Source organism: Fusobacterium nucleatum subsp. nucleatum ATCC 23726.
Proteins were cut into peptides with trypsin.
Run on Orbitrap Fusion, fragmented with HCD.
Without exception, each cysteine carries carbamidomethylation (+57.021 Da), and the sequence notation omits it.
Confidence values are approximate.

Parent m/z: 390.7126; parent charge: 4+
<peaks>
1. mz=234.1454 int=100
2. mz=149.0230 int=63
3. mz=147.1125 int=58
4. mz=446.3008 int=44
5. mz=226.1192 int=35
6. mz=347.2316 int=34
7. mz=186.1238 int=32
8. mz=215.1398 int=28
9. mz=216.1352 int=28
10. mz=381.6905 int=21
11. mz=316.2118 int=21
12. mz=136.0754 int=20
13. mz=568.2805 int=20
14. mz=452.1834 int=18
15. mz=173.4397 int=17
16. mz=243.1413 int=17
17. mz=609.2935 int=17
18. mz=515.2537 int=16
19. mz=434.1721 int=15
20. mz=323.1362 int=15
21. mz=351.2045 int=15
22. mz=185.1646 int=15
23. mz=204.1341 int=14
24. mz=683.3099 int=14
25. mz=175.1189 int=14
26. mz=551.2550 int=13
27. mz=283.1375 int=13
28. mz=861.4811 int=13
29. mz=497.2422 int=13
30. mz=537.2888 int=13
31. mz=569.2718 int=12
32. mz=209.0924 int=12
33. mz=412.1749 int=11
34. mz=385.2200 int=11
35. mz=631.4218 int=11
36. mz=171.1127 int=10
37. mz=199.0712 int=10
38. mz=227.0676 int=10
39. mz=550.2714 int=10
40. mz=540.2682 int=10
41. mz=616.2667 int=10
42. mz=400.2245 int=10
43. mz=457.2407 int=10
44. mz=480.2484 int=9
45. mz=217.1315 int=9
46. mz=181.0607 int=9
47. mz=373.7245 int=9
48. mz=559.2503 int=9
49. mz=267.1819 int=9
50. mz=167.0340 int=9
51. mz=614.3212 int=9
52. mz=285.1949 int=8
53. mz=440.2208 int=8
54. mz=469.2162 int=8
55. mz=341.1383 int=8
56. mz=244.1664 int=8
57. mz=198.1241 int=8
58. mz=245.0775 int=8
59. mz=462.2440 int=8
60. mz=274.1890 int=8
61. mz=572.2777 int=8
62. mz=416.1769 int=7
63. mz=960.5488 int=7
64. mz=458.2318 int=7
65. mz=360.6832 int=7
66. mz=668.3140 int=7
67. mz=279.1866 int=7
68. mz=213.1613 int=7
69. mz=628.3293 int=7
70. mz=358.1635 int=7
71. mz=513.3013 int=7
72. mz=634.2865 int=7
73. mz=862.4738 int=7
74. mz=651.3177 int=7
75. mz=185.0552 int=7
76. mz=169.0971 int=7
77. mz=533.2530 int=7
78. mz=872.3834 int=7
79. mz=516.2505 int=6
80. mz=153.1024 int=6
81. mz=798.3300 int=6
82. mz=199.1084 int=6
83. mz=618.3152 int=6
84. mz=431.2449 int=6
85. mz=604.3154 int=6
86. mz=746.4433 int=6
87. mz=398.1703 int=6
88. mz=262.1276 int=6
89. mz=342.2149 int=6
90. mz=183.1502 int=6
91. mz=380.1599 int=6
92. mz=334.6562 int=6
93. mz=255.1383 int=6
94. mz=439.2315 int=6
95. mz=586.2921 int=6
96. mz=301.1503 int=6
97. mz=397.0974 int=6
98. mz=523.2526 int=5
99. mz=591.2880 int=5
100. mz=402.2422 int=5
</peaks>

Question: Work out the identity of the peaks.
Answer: 147.11 y1, 215.14 a2, 216.14 y2-18, 234.15 y2, 279.19 y5-17(2+), 285.19 int(GKV), 301.15 int(DGK), 316.21 y6(2+), 342.21 int(NKV), 347.23 y3, 358.16 b3, 373.72 y7(2+), 400.22 int(DGKV), 431.24 y8(2+), 446.30 y4, 457.24 int(DNKV), 631.42 y6, 746.44 y7, 861.48 y8, 960.55 y9

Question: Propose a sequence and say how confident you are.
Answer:
  IEDNKVDDGKVISK, 99%

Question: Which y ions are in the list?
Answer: y1, y2, y3, y4, y6, y7, y8 and y9.